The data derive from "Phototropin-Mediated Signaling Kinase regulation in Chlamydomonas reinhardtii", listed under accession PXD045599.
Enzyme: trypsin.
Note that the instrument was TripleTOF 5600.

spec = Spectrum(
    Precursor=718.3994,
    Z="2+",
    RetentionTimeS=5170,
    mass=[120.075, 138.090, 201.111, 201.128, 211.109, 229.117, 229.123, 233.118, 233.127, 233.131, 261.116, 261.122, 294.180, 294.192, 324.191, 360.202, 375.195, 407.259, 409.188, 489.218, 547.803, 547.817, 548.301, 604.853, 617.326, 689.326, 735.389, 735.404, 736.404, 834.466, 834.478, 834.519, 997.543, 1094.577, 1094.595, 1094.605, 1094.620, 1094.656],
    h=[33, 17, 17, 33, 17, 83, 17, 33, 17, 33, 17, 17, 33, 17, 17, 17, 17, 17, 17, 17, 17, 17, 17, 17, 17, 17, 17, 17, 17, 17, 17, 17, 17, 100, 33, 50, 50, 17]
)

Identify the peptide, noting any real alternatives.
EVLPYVEQALFK
Conf.: 0.99

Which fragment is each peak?
mz,ion
294.180,y(2)
407.259,y(3)
735.404,y(6)
834.466,y(7)
997.543,y(8)
1094.595,y(9)
547.803,y(9)²⁺
229.117,b(2)
211.109,b(2)-H2O
324.191,b(3)-H2O
548.301,y(9)²⁺ isotope

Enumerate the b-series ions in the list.
b2.

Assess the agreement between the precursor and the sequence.
The theoretical value, m/z 718.3952, yields a relative error of +5.8 ppm.

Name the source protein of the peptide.
Uncharacterized protein (CHLRE_07g352850v5, A8IUC3), residues 59 to 70.